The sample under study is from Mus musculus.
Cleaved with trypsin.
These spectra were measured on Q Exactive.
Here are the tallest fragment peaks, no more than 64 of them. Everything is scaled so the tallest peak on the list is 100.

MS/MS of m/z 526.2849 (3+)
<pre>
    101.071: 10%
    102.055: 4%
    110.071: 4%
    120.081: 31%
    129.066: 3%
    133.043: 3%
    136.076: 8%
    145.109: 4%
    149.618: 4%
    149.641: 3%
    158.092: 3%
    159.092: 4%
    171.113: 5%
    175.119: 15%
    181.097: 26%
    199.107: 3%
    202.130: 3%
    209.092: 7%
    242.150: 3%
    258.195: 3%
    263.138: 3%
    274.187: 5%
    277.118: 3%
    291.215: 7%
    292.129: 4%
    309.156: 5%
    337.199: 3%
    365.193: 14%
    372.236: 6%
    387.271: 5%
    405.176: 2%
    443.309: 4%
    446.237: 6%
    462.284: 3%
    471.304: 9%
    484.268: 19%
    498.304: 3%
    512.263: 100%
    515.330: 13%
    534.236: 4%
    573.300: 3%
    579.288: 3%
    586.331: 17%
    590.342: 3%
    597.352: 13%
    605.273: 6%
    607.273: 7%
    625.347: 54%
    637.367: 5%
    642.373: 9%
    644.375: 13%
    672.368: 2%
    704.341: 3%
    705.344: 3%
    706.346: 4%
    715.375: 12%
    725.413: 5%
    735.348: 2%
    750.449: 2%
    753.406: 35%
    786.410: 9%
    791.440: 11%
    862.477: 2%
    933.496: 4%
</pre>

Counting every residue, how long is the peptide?
Residue count: 12.

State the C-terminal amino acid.
Arginine (R)

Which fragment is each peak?
immonium F 120.081
b4 586.331
y1 175.119
y4 515.330
y5 644.375
b5 715.375
y6 791.440
immonium Q 101.071
b3 471.304
b6 786.410
b2 372.236
y3 387.271
y2 274.187
tag ion 145.109
a3 443.309
immonium E 102.055
y4-NH3 498.304
b1 258.195
y1-NH3 158.092
internal FEQ 405.176
y7 862.477

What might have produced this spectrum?
(itraq4)-LNVDEAFEQLVR (confidence 99%)

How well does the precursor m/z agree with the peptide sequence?
Referenced to the computed m/z of 526.2866, the error is -3.2 ppm.

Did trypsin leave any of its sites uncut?
Missed cleavages: none.